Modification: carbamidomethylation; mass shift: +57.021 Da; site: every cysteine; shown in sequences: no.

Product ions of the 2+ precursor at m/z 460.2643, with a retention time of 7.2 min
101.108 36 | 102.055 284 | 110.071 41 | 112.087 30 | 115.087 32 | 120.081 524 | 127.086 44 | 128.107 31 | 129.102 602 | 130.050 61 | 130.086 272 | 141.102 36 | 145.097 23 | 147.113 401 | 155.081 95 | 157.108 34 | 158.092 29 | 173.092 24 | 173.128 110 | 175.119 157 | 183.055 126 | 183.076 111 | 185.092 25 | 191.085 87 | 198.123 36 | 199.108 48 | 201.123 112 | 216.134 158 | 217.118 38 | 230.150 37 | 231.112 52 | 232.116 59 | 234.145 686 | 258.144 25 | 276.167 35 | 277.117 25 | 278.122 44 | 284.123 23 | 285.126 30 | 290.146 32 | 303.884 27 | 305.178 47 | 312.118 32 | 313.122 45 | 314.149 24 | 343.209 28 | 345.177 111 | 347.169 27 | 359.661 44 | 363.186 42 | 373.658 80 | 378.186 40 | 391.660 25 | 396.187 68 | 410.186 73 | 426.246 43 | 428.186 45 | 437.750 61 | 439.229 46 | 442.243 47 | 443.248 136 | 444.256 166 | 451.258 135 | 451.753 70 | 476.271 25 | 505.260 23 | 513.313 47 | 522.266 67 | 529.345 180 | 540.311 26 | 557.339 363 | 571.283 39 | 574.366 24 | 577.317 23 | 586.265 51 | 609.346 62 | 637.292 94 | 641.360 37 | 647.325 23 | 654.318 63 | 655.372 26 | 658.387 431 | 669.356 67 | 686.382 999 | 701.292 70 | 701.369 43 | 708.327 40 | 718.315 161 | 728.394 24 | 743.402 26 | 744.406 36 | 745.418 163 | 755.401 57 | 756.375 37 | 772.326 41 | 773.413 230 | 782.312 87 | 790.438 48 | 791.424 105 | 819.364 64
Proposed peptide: RSVTLESK (confidence 99%)
Mods: none
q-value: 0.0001
Protein: Small ribosomal subunit protein uS9m (MRPS9, P82933)
Order taken from the database: R1-V3
Annotated peaks: y1 (147.113), y2 (234.145), y3 (363.186), y4 (476.271), y5 (577.317), b3 (343.209), b4 (444.256), b5 (557.339), b6 (686.382), b7 (773.413), y1-H2O (129.102), y1-NH3 (130.086), y2-H2O (216.134), y2-NH3 (217.118), y3-H2O (345.177), b4-H2O (426.246), b5-NH3 (540.311), b6-NH3 (669.356), b7-H2O (755.401), a5 (529.345), a6 (658.387), a7 (745.418), precursor-H2O²⁺ (451.258), precursor-NH3²⁺ (451.753), int VT-CO (173.128), int VT (201.123), int VTLE (443.248), immonium K (101.108), immonium E (102.055), immonium R-NH3 (112.087)

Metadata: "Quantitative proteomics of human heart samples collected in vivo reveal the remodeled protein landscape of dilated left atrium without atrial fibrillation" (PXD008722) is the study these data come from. The origin of the sample is Homo sapiens. Sample details: material: right atrium biopsy; clinical group: mitral valve regurgitation; fraction: 4. The peptides come from proteins digested with trypsin. Tandem mass spectra were obtained on Q Exactive by means of HCD fragmentation.